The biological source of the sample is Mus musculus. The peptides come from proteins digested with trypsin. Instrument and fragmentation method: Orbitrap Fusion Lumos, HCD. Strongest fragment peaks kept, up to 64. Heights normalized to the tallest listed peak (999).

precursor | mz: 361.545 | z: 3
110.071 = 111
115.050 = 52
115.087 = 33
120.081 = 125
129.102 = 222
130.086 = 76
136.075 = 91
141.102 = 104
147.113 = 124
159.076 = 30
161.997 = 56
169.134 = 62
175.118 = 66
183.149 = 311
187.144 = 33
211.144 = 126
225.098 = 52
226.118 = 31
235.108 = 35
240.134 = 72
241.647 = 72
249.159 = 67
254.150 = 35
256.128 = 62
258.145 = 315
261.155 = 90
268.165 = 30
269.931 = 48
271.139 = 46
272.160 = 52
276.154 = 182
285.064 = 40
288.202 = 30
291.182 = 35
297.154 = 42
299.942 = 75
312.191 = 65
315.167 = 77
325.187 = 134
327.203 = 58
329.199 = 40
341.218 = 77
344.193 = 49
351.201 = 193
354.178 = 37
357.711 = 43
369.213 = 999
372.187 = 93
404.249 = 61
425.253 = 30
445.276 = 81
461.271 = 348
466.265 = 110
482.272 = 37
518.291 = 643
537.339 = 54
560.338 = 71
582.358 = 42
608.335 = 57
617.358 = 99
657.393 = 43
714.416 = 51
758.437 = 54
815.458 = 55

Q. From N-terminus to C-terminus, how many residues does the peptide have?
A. The peptide has 9 residues.

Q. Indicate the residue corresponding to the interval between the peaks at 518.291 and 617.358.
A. Delta = 99.067; match: valine (V) (residue mass 99.068).

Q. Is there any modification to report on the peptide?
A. Yes. Modification list: a diglycine remnant of ubiquitin on K7.

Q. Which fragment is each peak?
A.
* 147.113 = y1
* 276.154 = y2
* 518.291 = y3
* 617.358 = y4
* 714.416 = y5
* 357.711 = y5++
* 211.144 = b2
* 312.191 = b3
* 369.213 = b4
* 466.265 = b5
* 129.102 = y1-H2O
* 130.086 = y1-NH3
* 258.145 = y2-H2O
* 351.201 = b4-H2O
* 183.149 = a2
* 341.218 = a4
* 159.076 = int TG
* 254.150 = int GPV
* 256.128 = int TGP
* 272.160 = int LTG
* 344.193 = int K[GG]E-CO
* 354.178 = int K[GG]E-H2O
* 372.187 = int K[GG]E

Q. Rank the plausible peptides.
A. PLTGPVK[GG]EK
Match confidence: 99%
Runners-up: none

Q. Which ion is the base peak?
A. The peak at m/z 369.213 comes from b4, that is, the first 4 residues (PLTG), charge 1+.

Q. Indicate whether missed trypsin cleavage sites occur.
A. Missed cleavages: none.

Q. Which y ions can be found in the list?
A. y1, y2, y3, y4 and y5.

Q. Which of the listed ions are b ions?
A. b2, b3, b4 and b5.